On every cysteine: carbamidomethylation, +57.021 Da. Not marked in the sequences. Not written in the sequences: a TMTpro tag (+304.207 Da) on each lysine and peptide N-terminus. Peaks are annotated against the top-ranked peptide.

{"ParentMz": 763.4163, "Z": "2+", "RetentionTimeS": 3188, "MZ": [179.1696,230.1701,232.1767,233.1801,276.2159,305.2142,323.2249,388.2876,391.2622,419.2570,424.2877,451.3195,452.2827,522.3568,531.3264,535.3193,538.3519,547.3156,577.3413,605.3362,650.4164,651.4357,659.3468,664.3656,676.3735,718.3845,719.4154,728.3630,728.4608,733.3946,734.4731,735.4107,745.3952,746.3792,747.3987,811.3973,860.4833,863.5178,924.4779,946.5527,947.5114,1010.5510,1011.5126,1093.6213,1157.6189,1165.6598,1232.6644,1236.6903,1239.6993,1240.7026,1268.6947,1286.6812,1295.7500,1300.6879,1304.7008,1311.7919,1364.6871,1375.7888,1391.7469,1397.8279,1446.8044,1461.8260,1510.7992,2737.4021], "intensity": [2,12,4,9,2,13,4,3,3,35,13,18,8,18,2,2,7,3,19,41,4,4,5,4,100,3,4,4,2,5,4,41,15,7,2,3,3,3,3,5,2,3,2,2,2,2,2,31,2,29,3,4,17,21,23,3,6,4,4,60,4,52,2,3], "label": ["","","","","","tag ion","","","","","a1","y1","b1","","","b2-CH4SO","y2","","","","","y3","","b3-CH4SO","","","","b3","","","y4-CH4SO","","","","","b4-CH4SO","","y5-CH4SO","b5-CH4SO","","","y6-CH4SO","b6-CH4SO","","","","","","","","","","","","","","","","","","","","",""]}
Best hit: FM(+15.99)EM(+15.99)LSK, probability 90%
PTMs: oxidation on M2 and oxidation on M4
Formula: C55[13C]14H114N10[15N]4O19S2
Calculated monoisotopic mass: 1524.8177 Da
Explained intensity: 12%
Protein: AP-1 complex subunit beta-1 (Ap1b1, P52303)
Residues: 266-272
Precursor neutral mass: 1524.818 Da

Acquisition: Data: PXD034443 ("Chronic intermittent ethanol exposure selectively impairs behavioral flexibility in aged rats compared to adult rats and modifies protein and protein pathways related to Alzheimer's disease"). The sample analysed here came from Rattus norvegicus. Young adult (8 weeks) and aged (70 weeks) rats received ethanol or water by gavage every other day ten times, then were tested for spatial memory and behavioral flexibility. Hippocampal proteomes and phosphoproteomes were compared between ethanol- and water-treated rats within each age group using TMTpro multiplexing, with one plex per age group fractionated into many runs. Protease: trypsin. Instrument: Q Exactive HF.